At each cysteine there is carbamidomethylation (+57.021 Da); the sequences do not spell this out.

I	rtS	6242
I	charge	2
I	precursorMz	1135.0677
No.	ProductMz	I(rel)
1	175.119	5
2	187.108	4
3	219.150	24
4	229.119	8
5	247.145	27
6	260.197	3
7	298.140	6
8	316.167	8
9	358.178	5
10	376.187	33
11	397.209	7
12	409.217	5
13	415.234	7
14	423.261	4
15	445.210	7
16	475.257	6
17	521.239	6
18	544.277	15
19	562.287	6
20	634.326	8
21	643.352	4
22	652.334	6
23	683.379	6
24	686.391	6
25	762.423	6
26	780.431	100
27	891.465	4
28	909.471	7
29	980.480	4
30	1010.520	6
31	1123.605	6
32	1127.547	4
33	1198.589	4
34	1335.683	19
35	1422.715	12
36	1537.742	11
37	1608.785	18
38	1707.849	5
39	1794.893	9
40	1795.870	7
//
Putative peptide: FVEVSVADSPDLTEPPYYLK 0.99
Backbone bonds with an ion: 15 of 19
Protein match: DUF1907 domain-containing protein (101745847, A0A8R2QUA0)
Position in protein: 64-83
Measured neutral mass: 2268.121 Da
Peaks accounted for:
mz,ion
187.108,internal VS
219.150,a2
229.119,internal VE
247.145,b2
260.197,y2
358.178,b3-H2O
376.187,b3
423.261,y3
475.257,b4
521.239,internal PPYY
544.277,b5-H2O
562.287,b5
634.326,internal PPYYL
643.352,b6-H2O
683.379,y5
780.431,y6
891.465,y7-H2O
909.471,y7
1010.520,y8
1123.605,y9
1335.683,y11
1422.715,y12
1537.742,y13
1608.785,y14
1707.849,y15
1794.893,y16

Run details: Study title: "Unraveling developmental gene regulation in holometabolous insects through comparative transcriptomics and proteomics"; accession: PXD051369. The origin of the sample is Bombyx mori. Sample conditions: material: whole animal; time: egg, freshly laid (white); stage: egg. The protease used was trypsin. Fragmentation was carried out by HCD, with Orbitrap Exploris 480 as the instrument.